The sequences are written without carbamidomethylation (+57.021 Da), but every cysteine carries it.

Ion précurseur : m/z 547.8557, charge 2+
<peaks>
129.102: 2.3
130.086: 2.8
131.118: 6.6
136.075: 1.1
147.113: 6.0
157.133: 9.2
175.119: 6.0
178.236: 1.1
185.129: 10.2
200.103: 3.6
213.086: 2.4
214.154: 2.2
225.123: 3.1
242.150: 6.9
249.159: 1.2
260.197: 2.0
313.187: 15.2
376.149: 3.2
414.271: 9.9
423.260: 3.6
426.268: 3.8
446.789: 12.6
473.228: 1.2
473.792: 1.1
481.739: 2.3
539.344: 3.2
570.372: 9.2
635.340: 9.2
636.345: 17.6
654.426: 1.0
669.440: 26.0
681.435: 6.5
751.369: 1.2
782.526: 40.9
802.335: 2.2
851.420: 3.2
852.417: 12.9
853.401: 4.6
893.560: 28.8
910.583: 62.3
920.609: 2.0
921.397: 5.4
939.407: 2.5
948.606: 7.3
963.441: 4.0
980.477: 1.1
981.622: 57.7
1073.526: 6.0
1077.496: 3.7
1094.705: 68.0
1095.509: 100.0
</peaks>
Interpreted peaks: 129.102 = y1-H2O | 130.086 = y1-NH3 | 147.113 = y1 | 157.133 = a2 | 185.129 = b2 | 200.103 = internal-AQ | 214.154 = internal-QL-CO | 242.150 = internal-QL | 260.197 = y2 | 313.187 = b3 | 414.271 = y4 | 426.268 = b4 | 539.344 = precursor-NH3²⁺ | 570.372 = y5 | 669.440 = y6 | 681.435 = b6 | 782.526 = y7 | 893.560 = y8-NH3 | 910.583 = y8 | 920.609 = a9 | 948.606 = b9 | 981.622 = y9 | 1094.705 = precursor
Candidates, best first:
- IAQLVRPGLK | 0.99
Modifications: none
Intensity explained: 64%
Cleavages seen: 8 of 9
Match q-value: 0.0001
Protein match: Phosphotransferase (LOC113497947, A0A7E5VZ12)
Protein positions: 415-424
Organism: Trichoplusia ni
Precursor neutral mass: 1093.697 Da

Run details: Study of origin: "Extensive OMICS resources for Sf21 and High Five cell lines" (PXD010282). Species listed for the study: Spodoptera frugiperda and Trichoplusia ni. The sample: strain: High Five; material: cells; extract: tryptic peptides, high pH reversed-phase prefractionated; method: MaxQuant Andromeda peak list, HCD FTMS. Digestion was done with trypsin. Multiply charged fragments may be listed at their singly charged m/z, since the data were charge-deconvoluted.